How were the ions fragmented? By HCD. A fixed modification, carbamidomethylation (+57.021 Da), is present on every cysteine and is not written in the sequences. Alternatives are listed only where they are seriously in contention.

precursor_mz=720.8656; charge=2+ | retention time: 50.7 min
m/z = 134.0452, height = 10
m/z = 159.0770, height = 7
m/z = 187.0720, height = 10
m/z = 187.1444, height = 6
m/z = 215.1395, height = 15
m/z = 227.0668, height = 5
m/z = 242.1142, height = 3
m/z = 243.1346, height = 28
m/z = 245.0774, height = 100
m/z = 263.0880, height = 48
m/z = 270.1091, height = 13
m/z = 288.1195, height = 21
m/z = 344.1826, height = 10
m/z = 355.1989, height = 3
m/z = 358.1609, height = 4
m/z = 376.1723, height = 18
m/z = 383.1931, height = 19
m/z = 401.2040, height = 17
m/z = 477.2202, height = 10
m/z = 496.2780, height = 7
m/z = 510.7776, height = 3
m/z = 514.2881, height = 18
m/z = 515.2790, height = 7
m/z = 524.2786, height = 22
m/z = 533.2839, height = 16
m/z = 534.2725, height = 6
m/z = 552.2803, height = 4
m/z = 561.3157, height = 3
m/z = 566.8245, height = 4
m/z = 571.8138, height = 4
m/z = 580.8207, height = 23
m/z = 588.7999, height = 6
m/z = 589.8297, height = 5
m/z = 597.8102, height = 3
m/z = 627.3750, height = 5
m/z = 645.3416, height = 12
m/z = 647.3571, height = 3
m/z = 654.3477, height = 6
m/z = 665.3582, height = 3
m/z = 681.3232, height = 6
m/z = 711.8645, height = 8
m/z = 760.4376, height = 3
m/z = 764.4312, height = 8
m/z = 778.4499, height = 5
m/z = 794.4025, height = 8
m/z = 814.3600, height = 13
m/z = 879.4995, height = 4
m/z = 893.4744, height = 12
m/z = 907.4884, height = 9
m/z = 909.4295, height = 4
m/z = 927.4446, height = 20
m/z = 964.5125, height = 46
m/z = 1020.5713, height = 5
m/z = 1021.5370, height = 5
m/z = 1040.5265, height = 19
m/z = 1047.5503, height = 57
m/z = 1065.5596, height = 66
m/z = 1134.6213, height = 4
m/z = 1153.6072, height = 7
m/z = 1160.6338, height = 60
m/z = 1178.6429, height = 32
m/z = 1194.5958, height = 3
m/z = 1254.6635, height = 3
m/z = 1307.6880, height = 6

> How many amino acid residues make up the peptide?
The peptide has 13 residues.

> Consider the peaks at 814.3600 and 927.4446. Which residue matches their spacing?
A residue mass of 113.0841, that of leucine or isoleucine (L/I), matches the observed gap of 113.0846.

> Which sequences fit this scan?
DATLLIHEATLED - very high, 99%

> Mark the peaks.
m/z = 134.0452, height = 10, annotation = y(1)+
m/z = 159.0770, height = 7, annotation = a(2)+
m/z = 187.0720, height = 10, annotation = b(2)+
m/z = 187.1444, height = 6, annotation = TL-CO internal
m/z = 215.1395, height = 15, annotation = TL internal
m/z = 227.0668, height = 5, annotation = unassigned
m/z = 242.1142, height = 3, annotation = unassigned
m/z = 243.1346, height = 28, annotation = LE internal
m/z = 245.0774, height = 100, annotation = y(2)-H2O+
m/z = 263.0880, height = 48, annotation = y(2)+
m/z = 270.1091, height = 13, annotation = b(3)-H2O+
m/z = 288.1195, height = 21, annotation = b(3)+
m/z = 344.1826, height = 10, annotation = TLE internal
m/z = 355.1989, height = 3, annotation = unassigned
m/z = 358.1609, height = 4, annotation = y(3)-H2O+
m/z = 376.1723, height = 18, annotation = y(3)+
m/z = 383.1931, height = 19, annotation = b(4)-H2O+
m/z = 401.2040, height = 17, annotation = b(4)+
m/z = 477.2202, height = 10, annotation = y(4)+
m/z = 496.2780, height = 7, annotation = b(5)-H2O+
m/z = 510.7776, height = 3, annotation = unassigned
m/z = 514.2881, height = 18, annotation = b(5)+
m/z = 515.2790, height = 7, annotation = unassigned
m/z = 524.2786, height = 22, annotation = b(10)-H2O++
m/z = 533.2839, height = 16, annotation = b(10)++
m/z = 534.2725, height = 6, annotation = unassigned
m/z = 552.2803, height = 4, annotation = unassigned
m/z = 561.3157, height = 3, annotation = unassigned
m/z = 566.8245, height = 4, annotation = unassigned
m/z = 571.8138, height = 4, annotation = unassigned
m/z = 580.8207, height = 23, annotation = b(11)-H2O++
m/z = 588.7999, height = 6, annotation = unassigned
m/z = 589.8297, height = 5, annotation = b(11)++
m/z = 597.8102, height = 3, annotation = unassigned
m/z = 627.3750, height = 5, annotation = b(6)+
m/z = 645.3416, height = 12, annotation = b(12)-H2O++
m/z = 647.3571, height = 3, annotation = unassigned
m/z = 654.3477, height = 6, annotation = b(12)++
m/z = 665.3582, height = 3, annotation = unassigned
m/z = 681.3232, height = 6, annotation = unassigned
m/z = 711.8645, height = 8, annotation = prec-H2O++
m/z = 760.4376, height = 3, annotation = unassigned
m/z = 764.4312, height = 8, annotation = b(7)+
m/z = 778.4499, height = 5, annotation = unassigned
m/z = 794.4025, height = 8, annotation = unassigned
m/z = 814.3600, height = 13, annotation = y(7)+
m/z = 879.4995, height = 4, annotation = unassigned
m/z = 893.4744, height = 12, annotation = b(8)+
m/z = 907.4884, height = 9, annotation = unassigned
m/z = 909.4295, height = 4, annotation = y(8)-H2O+
m/z = 927.4446, height = 20, annotation = y(8)+
m/z = 964.5125, height = 46, annotation = b(9)+
m/z = 1020.5713, height = 5, annotation = unassigned
m/z = 1021.5370, height = 5, annotation = unassigned
m/z = 1040.5265, height = 19, annotation = y(9)+
m/z = 1047.5503, height = 57, annotation = b(10)-H2O+
m/z = 1065.5596, height = 66, annotation = b(10)+
m/z = 1134.6213, height = 4, annotation = unassigned
m/z = 1153.6072, height = 7, annotation = y(10)+
m/z = 1160.6338, height = 60, annotation = b(11)-H2O+
m/z = 1178.6429, height = 32, annotation = b(11)+
m/z = 1194.5958, height = 3, annotation = unassigned
m/z = 1254.6635, height = 3, annotation = y(11)+
m/z = 1307.6880, height = 6, annotation = b(12)+

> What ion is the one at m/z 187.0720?
m/z 187.0720 corresponds to b(2)+, i.e. the first 2 residues (DA), charge 1+.

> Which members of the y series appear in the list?
y1, y2, y3, y4, y7, y8, y9, y10 and y11.

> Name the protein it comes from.
Zinc phosphodiesterase ELAC protein 2 (ELAC2, Q9BQ52), residues 679 to 691.